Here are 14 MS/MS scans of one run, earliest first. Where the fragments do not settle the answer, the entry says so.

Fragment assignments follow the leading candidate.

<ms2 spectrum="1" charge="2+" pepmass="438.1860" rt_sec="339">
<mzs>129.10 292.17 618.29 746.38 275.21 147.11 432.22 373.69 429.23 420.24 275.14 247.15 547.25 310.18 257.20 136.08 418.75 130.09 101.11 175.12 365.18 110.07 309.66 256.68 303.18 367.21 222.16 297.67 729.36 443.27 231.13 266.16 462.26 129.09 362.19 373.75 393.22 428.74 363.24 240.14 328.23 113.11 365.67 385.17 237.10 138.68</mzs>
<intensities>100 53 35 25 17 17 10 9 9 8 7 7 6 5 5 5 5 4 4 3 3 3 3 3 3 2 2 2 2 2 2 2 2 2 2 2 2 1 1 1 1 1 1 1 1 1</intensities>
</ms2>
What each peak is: none
Putative peptide: no reliable match

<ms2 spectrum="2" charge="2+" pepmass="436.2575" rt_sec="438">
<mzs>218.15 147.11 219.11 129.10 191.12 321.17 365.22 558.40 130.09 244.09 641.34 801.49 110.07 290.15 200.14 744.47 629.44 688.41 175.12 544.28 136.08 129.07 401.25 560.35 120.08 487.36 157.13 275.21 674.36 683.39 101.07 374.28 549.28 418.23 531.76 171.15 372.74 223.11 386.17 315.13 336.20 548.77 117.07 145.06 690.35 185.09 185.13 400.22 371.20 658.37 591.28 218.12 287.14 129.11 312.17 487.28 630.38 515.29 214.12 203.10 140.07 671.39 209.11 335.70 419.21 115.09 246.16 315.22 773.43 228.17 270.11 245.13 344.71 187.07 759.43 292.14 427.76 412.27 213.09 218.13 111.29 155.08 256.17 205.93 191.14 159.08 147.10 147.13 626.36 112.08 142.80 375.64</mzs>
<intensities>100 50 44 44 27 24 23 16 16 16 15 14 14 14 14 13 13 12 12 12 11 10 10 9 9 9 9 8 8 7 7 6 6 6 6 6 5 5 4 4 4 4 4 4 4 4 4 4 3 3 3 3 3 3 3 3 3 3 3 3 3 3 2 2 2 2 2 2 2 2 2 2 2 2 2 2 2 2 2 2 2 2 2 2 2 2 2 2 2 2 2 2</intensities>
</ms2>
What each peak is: none
Putative peptide: unidentified

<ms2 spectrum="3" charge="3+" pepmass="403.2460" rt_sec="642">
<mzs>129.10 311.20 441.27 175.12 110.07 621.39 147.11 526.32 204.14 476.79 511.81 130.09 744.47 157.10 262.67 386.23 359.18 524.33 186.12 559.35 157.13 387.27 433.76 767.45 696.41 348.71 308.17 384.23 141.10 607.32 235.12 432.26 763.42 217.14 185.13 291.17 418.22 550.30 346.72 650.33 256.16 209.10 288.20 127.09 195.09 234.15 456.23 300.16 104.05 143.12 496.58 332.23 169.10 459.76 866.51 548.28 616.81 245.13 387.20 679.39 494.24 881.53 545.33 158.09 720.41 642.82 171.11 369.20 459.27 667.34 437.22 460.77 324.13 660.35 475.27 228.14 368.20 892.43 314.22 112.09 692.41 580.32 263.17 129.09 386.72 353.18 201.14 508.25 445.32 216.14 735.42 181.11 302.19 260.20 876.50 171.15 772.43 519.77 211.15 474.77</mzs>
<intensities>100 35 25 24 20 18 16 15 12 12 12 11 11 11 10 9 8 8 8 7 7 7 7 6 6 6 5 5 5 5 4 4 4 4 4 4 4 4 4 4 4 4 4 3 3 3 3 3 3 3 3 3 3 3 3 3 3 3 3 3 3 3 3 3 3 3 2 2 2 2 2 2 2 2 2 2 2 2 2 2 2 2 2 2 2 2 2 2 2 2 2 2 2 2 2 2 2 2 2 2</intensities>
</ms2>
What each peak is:
  147.11 y1
  260.20 y2
  559.35 y5
  696.41 y6
  348.71 y6++
  767.45 y7
  384.23 y7++
  866.51 y8
  433.76 y8++
  511.81 y10++
  186.12 b2
  418.22 b9++
  474.77 b10++
  129.10 y1-H2O
  130.09 y1-NH3
  679.39 y6-NH3
  169.10 b2-NH3
  110.07 immonium H
Putative peptide: GKGVVAHGELLK
How sure: very high, 99%
Calculated monoisotopic mass: 1206.7085 Da; Bond coverage: 8 of 11; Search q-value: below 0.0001; Order not shown by the fragments: G1-K2, G3-V4, G8-E9

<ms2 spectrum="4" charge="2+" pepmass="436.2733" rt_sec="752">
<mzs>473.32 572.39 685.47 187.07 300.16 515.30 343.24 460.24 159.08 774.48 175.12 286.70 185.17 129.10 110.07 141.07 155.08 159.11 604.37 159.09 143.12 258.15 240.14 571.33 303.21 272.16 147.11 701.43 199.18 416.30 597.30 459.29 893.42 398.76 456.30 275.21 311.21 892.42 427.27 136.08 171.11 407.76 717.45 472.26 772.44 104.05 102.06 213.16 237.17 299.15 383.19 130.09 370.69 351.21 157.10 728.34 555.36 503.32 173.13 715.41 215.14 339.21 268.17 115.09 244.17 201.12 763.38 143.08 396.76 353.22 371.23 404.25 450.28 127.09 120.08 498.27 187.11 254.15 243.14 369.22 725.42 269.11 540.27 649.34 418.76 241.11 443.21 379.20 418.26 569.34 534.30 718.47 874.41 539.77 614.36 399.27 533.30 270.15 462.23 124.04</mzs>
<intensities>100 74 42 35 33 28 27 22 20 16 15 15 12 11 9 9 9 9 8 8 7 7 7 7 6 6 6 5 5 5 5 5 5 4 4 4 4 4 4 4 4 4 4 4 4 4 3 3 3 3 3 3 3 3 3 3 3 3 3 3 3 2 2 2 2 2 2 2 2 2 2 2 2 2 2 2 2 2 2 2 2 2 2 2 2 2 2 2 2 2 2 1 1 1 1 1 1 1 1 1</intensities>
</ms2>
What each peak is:
  175.12 y1
  303.21 y2
  416.30 y3
  473.32 y4
  237.17 y4++
  572.39 y5
  286.70 y5++
  685.47 y6
  343.24 y6++
  407.76 y7++
  187.07 b2
  300.16 b3
  569.34 b6
  399.27 y3-NH3
  456.30 y4-NH3
  555.36 y5-NH3
  398.76 y7-H2O++
  159.08 a2
  272.16 a3
  427.27 p-H2O++
  143.12 internal GL-CO
  171.11 internal GL
  185.17 internal LV-CO
  213.16 internal LV
  215.14 internal EL-CO
  243.14 internal EL
  102.06 immonium E
Putative peptide: GELVGLKR
How sure: very high, 98%
Calculated monoisotopic mass: 870.5287 Da; Bond coverage: 7 of 7; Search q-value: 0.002; Order not shown by the fragments: none
Probable second peptide in the scan: VGTVPGVSR [z=2] - b2 157.10, b3 258.15, y5 515.30, y6 614.36, y7 715.41, y8 772.44

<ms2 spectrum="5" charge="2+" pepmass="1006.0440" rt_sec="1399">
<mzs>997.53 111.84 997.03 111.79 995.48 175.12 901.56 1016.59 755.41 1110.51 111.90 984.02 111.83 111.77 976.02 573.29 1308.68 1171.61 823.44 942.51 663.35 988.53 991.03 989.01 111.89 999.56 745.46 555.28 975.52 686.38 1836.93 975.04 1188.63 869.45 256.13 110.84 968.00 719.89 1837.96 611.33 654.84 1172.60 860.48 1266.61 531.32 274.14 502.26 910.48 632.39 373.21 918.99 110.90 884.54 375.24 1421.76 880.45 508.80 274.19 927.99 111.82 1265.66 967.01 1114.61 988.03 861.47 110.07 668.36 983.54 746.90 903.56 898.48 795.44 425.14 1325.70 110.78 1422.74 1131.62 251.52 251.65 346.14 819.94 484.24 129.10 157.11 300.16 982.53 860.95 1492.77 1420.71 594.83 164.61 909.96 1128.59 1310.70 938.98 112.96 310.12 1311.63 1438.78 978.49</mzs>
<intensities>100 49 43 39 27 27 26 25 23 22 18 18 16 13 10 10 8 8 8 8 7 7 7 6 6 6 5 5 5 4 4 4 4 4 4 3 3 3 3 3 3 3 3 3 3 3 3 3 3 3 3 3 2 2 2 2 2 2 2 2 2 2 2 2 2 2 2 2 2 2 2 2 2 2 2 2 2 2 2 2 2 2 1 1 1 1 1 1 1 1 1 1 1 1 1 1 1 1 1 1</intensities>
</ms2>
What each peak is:
  175.12 y1
  274.19 y2
  375.24 y3
  531.32 y5
  745.46 y7
  901.56 y8
  1016.59 y9
  508.80 y9++
  1131.62 y10
  1188.63 y11
  594.83 y11++
  1325.70 y12
  663.35 y12++
  1438.78 y13
  719.89 y13++
  755.41 y14++
  819.94 y15++
  274.14 b3
  373.21 b4
  502.26 b5
  573.29 b6
  686.38 b7
  823.44 b8
  880.45 b9
  995.48 b10
  1110.51 b11
  1266.61 b12
  869.45 b17++
  1836.93 b18
  918.99 b18++
  157.11 y1-H2O
  884.54 y8-NH3
  999.56 y9-NH3
  1114.61 y10-NH3
  1171.61 y11-NH3
  1308.68 y12-NH3
  654.84 y12-NH3++
  1421.76 y13-NH3
  1492.77 y14-NH3
  746.90 y14-NH3++
  860.95 y16-NH3++
  256.13 b3-H2O
  484.24 b5-H2O
  555.28 b6-H2O
  668.36 b7-H2O
  909.96 b18-H2O++
  910.48 b18-NH3++
  795.44 a8
  997.03 p-H2O++
  997.53 p-NH3++
  300.16 internal VEA
  310.12 internal HGD
  425.14 internal HGDD
  110.07 immonium H
Putative peptide: SSVVEAIHGDDRLTGVTVR
How sure: very high, 99%
Calculated monoisotopic mass: 2010.0494 Da; Bond coverage: 14 of 18; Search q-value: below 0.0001; Order not shown by the fragments: S1-V3, L13-T14, G15-V16

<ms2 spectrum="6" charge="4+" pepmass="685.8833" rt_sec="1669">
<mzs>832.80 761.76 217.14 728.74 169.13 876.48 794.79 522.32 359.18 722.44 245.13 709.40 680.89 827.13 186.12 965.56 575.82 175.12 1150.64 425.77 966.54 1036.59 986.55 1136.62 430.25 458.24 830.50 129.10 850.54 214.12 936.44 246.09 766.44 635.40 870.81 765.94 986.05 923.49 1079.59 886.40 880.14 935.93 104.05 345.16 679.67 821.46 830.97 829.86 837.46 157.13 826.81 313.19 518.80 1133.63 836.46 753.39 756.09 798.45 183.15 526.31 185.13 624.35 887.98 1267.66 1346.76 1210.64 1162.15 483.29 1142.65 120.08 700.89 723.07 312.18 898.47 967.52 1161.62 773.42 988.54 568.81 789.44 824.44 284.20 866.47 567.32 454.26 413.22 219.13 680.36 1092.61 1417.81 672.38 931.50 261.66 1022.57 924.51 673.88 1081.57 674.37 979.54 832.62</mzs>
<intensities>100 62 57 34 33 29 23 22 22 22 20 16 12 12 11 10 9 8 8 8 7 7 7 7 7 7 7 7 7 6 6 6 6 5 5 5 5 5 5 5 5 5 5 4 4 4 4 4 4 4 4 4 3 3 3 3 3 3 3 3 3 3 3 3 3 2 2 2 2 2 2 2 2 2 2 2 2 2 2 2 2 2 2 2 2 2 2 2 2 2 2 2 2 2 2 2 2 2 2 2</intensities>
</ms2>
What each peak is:
  175.12 y1
  312.18 y2
  522.32 y4
  261.66 y4++
  635.40 y5
  722.44 y6
  850.54 y7
  425.77 y7++
  965.56 y8
  483.29 y8++
  1036.59 y9
  518.80 y9++
  1150.64 y10
  575.82 y10++
  680.89 y12++
  454.26 y12+++
  1417.81 y13
  709.40 y13++
  765.94 y14++
  887.98 y16++
  986.05 y18++
  1092.61 y20++
  728.74 y20+++
  761.76 y21+++
  794.79 y22+++
  832.80 y23+++
  876.48 y24+++
  245.13 b2
  359.18 b3
  458.24 b4
  1210.64 b11
  567.32 y10-NH3++
  672.38 y12-NH3++
  700.89 y13-NH3++
  821.46 y15-H2O++
  1133.63 y21-NH3++
  217.14 a2
  430.25 a4
  186.12 internal NV-CO
  214.12 internal NV
  246.09 internal MN
  313.19 internal NVV
  345.16 internal MNV
  104.05 immonium M
  766.44 y14++ iso1
  986.55 y18++ iso1
Putative peptide: IMNVVGRPVDELGPINADKSLPIHR
How sure: very high, 99%
Calculated monoisotopic mass: 2739.4854 Da; Bond coverage: 19 of 24; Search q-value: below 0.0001; Order not shown by the fragments: G6-R7, P8-V9, D10-E11, P14-I15, P22-I23

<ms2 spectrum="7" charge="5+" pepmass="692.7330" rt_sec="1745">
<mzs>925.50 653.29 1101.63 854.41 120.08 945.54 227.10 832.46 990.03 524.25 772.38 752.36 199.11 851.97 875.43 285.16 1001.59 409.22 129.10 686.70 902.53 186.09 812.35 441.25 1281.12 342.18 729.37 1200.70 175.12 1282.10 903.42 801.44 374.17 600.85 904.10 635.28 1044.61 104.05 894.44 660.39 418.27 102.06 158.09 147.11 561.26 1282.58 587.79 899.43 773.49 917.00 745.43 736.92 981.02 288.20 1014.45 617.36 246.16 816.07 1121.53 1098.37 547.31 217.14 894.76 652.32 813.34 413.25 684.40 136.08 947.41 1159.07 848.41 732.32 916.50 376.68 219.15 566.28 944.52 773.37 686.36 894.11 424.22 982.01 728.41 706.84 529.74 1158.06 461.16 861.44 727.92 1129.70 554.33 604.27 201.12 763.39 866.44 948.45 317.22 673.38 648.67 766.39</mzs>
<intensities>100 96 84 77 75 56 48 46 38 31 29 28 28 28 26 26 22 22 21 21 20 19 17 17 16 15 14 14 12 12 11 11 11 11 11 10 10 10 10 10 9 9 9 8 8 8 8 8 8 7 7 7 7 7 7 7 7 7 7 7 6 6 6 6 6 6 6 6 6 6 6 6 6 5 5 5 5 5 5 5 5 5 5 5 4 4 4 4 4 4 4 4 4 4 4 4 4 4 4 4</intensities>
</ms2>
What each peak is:
  175.12 y1
  246.16 y2
  409.22 y3
  524.25 y4
  653.29 y5
  752.36 y6
  376.68 y6++
  899.43 y7
  1014.45 y8
  199.11 b5+++
  1121.53 b10
  561.26 b10++
  706.84 b12++
  875.43 b15++
  686.36 b18+++
  729.37 b19+++
  1158.06 b20++
  772.38 b20+++
  816.07 b21+++
  1281.12 b22++
  854.41 b22+++
  903.42 b23+++
  158.09 y1-NH3
  635.28 y5-H2O
  217.14 a2
  566.28 internal PPLEE
  102.06 immonium E
  104.05 immonium M
  120.08 immonium F
  136.08 immonium Y
Putative peptide: IMGHRQPGEDYKTVHPPLEEMDFVEDYAR
How sure: very high, 99%
Calculated monoisotopic mass: 3458.6024 Da; Bond coverage: 15 of 28; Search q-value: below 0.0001; Order not shown by the fragments: I1-R5, Q6-D10, Y11-K12, T13-H15, P16-L18
Probable second peptide in the scan: NAVGVISQTDILR [z=2] - b2 186.09, b3 285.16, y2 288.20, b4 342.18, b5 441.25, b6 554.33, y5 617.36, y6 745.43, y7 832.46, y8 945.54, y9 1044.61, y10 1101.63, y11 1200.70

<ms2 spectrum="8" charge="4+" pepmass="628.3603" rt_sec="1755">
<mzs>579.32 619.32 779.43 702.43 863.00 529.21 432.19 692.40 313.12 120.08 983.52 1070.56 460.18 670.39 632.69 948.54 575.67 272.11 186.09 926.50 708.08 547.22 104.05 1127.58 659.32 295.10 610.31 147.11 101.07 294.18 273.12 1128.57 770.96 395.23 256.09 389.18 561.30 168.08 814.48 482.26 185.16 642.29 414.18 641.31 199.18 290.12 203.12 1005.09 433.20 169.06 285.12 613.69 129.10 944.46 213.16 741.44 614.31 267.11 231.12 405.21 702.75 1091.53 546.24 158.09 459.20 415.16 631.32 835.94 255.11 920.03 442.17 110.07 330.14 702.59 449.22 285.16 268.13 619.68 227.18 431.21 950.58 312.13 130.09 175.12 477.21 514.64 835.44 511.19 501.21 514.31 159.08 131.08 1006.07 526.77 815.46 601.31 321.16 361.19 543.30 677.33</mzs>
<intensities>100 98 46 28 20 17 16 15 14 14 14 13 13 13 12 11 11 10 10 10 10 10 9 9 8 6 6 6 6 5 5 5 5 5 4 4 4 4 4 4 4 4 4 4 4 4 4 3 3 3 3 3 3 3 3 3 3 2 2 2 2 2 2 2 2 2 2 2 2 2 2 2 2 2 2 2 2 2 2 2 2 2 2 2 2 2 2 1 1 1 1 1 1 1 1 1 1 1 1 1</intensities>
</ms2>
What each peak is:
  175.12 y1
  950.58 y9
  702.43 y13++
  770.96 y14++
  514.31 y14+++
  814.48 y15++
  863.00 y16++
  575.67 y16+++
  920.03 y17++
  613.69 y17+++
  948.54 y18++
  632.69 y18+++
  1005.09 y19++
  670.39 y19+++
  708.08 y20+++
  159.08 b2
  290.12 b3
  389.18 b4
  779.43 b23+++
  158.09 y1-NH3
  272.11 b3-H2O
  131.08 a2
  361.19 a4
  285.16 internal LGN
  101.07 immonium Q
  104.05 immonium M
  110.07 immonium H
  514.64 y14+++ iso1
Putative peptide: GTMVLLGNPSHPSLRPILVGQPAR
How sure: very high, 99%
Calculated monoisotopic mass: 2509.3951 Da; Bond coverage: 12 of 23; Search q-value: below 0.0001; Order not shown by the fragments: G1-T2, P12-R15, P16-A23
Probable second peptide in the scan: QGSGFSIPSTFK [z=2] - y1 147.11, b2 186.09, b3 273.12, y2 294.18, b4 330.14, y3 395.23, b5 477.21, y4 482.26, y5 579.32, b7 677.33, y6 692.40, y8 926.50, y9 983.52, y10 1070.56, y11 1127.58

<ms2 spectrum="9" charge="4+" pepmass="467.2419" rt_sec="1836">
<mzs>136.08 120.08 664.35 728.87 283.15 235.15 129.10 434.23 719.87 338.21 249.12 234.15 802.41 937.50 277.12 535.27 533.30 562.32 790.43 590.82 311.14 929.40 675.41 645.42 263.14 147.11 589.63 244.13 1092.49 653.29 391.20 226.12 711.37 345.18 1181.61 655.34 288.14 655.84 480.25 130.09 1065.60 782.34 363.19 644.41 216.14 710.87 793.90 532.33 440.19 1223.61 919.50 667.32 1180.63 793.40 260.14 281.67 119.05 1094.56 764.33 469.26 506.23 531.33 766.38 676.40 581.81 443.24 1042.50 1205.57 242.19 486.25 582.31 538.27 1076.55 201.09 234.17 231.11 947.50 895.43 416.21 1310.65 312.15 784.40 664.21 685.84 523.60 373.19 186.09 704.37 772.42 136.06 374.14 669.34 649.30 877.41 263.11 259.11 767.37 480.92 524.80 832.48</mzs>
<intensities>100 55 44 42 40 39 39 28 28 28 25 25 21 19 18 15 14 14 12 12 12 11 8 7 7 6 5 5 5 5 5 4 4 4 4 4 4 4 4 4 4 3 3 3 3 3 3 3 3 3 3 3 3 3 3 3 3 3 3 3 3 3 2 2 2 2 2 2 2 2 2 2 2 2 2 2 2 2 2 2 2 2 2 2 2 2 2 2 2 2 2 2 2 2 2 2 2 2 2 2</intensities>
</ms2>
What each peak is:
  147.11 y1
  234.15 y2
  363.19 y3
  434.23 y4
  562.32 y5
  281.67 y5++
  675.41 y6
  338.21 y6++
  790.43 y7
  937.50 y8
  469.26 y8++
  1065.60 y9
  533.30 y9++
  1180.63 y10
  590.82 y10++
  664.35 y11++
  443.24 y11+++
  728.87 y12++
  486.25 y12+++
  802.41 y13++
  535.27 y13+++
  589.63 y14+++
  263.14 b2
  129.10 y1-H2O
  130.09 y1-NH3
  216.14 y2-H2O
  345.18 y3-H2O
  416.21 y4-H2O
  772.42 y7-H2O
  919.50 y8-H2O
  524.80 y9-NH3++
  581.81 y10-H2O++
  582.31 y10-NH3++
  655.34 y11-H2O++
  655.84 y11-NH3++
  719.87 y12-H2O++
  793.40 y13-H2O++
  793.90 y13-NH3++
  235.15 a2
  201.09 internal AE
  242.19 internal LK
  244.13 internal DK
  249.12 internal FE-CO
  259.11 internal FE-H2O
  263.11 internal FD
  277.12 internal FE
  283.15 internal YF-CO
  311.14 internal YF
  391.20 internal FDK
  440.19 internal YFE
  506.23 internal DKFD
  538.27 internal FDKF
  120.08 immonium F
  136.08 immonium Y
Putative peptide: VYFEFDKFDLKAESK
How sure: very high, 99%
Calculated monoisotopic mass: 1864.9247 Da; Bond coverage: 14 of 14; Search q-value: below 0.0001; Order not shown by the fragments: none

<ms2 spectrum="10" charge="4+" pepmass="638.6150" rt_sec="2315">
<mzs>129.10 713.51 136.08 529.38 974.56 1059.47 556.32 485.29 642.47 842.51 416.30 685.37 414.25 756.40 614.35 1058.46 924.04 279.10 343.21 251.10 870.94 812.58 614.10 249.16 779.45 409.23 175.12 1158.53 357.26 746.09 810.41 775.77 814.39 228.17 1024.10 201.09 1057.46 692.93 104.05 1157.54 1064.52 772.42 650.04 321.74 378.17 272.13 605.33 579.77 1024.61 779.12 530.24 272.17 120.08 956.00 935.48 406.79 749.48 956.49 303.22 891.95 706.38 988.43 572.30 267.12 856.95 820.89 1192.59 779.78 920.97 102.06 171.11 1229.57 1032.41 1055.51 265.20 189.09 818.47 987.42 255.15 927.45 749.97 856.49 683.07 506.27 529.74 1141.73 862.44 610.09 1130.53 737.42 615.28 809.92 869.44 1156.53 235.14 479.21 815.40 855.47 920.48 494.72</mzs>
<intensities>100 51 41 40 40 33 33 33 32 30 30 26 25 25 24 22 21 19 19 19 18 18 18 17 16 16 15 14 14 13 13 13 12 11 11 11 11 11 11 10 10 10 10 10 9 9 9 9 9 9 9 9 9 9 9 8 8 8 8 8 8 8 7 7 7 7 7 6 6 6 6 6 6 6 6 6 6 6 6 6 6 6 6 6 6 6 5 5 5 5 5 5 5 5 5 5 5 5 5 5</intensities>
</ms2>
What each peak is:
  303.22 y2
  416.30 y3
  529.38 y4
  265.20 y4++
  642.47 y5
  321.74 y5++
  1141.73 y10
  129.10 y1-H2O
  102.06 immonium E
  136.08 immonium Y
Putative peptide: K[+42.0106]KASLGYDYAAAEASVELLLLRK
How sure: very low, 35%
Not ruled out: KK[+42.0106]ASLGYDYAAAEASVELLLLRK, very low, 10%
Probable second peptide in the scan: MYADRFMAAVAEAAAAPR [z=3] - y1 175.12, y2 272.17, y4 414.25, y5 485.29, y6 556.32, y7 685.37, y8 756.40, y9 855.47, b9 1057.46, b10 1156.53

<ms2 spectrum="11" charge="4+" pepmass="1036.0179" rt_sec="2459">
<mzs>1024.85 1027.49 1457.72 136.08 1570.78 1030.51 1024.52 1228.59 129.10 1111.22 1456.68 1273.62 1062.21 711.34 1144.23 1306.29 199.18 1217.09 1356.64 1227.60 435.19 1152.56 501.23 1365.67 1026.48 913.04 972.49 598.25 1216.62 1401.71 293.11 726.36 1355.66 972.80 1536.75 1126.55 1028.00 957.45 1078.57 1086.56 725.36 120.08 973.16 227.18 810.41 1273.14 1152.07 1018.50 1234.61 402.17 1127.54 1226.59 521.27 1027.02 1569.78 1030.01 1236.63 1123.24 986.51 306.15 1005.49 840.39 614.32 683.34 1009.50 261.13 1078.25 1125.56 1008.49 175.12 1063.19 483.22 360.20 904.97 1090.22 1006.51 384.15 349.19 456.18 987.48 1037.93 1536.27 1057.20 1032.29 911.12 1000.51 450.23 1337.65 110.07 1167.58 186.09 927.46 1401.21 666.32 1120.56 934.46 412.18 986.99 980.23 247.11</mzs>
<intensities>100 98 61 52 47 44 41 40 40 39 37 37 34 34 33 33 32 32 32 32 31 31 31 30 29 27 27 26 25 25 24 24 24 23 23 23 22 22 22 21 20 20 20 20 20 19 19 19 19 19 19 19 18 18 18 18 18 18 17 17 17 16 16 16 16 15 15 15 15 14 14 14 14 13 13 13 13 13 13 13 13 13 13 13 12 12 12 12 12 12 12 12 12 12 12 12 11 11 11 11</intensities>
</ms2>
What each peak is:
  904.97 y17++
  986.51 y18++
  1030.01 y19++
  1086.56 y20++
  1152.07 y21++
  1273.14 y23++
  1365.67 y25++
  1401.21 y26++
  934.46 y26+++
  972.49 y27+++
  1005.49 y28+++
  1536.27 y29++
  1024.52 y29+++
  1062.21 y30+++
  1111.22 y31+++
  1144.23 y32+++
  306.15 b3
  435.19 b4
  598.25 b5
  711.34 b6
  810.41 b7
  957.45 b8
  1127.54 b10
  129.10 y1-H2O
  1152.56 y11-H2O
  1356.64 y25-H2O++
  683.34 a6
  360.20 internal LVM[+15.9949]
  456.18 internal YEY
  110.07 immonium H
  136.08 immonium Y
  1024.85 y29+++ iso1
  1401.71 y26++ iso1
Putative peptide: AAYEYLVM[+15.9949]LGVNAGQLEMISYGKERPAVEGHGEAAWSK
How sure: high, 90%
Calculated monoisotopic mass: 4140.0085 Da; Bond coverage: 17 of 37; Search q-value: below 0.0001; Order not shown by the fragments: A1-Y3, G14-Q15, L16-E17, G22-K38
Probable second peptide in the scan: GDASAVLTQTVWDGFATSSR [z=2] - y1 175.12, y3 349.19, b5 402.17, y4 450.23, b6 501.23, y5 521.27, b7 614.32, y7 725.36, y8 840.39, y11 1226.59

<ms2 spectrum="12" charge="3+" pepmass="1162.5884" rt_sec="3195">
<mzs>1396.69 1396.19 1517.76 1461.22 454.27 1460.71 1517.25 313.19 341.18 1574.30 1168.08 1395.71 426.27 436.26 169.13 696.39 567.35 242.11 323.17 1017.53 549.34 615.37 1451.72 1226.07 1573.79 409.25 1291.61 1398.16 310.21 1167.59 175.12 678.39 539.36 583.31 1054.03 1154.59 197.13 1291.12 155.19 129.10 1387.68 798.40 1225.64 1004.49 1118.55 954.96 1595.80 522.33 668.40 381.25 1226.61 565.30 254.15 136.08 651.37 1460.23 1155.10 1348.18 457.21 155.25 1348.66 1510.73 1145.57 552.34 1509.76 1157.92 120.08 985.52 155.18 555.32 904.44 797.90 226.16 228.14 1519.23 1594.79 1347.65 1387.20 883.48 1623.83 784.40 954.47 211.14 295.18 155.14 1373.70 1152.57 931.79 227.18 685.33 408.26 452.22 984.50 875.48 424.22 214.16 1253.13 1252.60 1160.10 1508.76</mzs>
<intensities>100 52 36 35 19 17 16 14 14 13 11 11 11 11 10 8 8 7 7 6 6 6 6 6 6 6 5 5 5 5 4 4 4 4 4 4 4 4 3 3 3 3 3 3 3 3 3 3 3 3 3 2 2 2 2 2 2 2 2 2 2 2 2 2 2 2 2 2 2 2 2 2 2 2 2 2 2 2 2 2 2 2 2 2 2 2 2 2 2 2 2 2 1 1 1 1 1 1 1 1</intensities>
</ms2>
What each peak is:
  175.12 y1
  615.37 y5
  1017.53 y9
  1594.79 y14
  797.90 y14++
  1167.59 y21++
  242.11 b3
  341.18 b4
  454.27 b5
  567.35 b6
  696.39 b7
  323.17 b4-H2O
  436.26 b5-H2O
  549.34 b6-H2O
  678.39 b7-H2O
  313.19 a4
  426.27 a5
  539.36 a6
  668.40 a7
  136.08 immonium Y
  798.40 y14++ iso1
  1595.80 y14 iso1
Putative peptide: SGPVLLEPIMDVEVVTPDEYLGDVMGDLNGRR
How sure: high, 90%
Calculated monoisotopic mass: 3484.7218 Da; Bond coverage: 10 of 31; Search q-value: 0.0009; Order not shown by the fragments: S1-P3, P8-D11, V12-D18, E19-D23, V24-D27, L28-R31

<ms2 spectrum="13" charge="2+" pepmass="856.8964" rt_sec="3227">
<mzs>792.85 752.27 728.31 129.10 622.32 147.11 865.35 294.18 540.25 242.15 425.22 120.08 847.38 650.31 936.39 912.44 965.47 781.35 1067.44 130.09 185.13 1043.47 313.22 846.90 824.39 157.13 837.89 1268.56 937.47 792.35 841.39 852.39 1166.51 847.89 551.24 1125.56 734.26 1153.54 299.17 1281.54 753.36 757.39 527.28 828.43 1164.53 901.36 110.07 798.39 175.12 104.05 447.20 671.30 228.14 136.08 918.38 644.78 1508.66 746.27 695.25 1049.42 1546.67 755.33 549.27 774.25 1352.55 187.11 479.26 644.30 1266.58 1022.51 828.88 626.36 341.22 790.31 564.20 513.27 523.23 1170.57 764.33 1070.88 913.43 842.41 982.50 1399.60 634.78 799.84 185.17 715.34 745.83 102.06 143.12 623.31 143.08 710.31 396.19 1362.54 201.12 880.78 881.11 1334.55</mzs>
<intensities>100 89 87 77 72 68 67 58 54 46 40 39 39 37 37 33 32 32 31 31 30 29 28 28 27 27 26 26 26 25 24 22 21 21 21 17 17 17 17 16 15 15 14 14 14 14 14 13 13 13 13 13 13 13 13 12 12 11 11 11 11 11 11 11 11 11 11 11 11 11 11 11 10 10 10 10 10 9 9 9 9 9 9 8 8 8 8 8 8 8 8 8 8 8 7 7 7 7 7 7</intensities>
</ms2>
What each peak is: none
Putative peptide: no reliable match

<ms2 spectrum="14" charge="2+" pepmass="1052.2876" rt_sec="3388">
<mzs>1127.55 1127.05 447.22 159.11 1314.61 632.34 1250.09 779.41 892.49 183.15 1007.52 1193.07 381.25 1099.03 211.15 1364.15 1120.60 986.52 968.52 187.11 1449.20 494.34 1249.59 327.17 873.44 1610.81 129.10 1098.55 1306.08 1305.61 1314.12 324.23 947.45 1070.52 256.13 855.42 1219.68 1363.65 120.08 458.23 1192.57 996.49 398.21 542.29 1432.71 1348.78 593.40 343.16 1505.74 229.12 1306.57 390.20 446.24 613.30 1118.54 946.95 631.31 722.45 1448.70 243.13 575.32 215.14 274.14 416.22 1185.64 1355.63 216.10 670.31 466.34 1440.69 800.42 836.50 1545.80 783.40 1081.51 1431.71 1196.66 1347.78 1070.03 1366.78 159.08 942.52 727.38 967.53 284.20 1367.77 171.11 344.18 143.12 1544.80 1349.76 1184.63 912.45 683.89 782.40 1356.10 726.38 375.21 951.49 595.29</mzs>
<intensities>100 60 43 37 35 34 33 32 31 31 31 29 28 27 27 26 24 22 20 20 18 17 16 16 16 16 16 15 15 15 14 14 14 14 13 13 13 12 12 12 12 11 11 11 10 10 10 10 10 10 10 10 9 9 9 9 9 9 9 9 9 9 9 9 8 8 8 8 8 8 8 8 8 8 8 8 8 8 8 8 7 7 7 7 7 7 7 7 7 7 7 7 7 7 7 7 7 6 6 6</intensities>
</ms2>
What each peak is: none
Putative peptide: none found

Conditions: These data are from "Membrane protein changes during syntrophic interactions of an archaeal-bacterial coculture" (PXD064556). Organisms in this study: Nitratidesulfovibrio vulgaris str. Hildenborough and Methanococcus maripaludis S2. Conditions of this sample: material: whole cells; medium: CCMA medium, anaerobic, 37 °C; time: stationary phase. Peptides were generated by digestion with trypsin. Instrument = Orbitrap Exploris 480; fragmentation = HCD.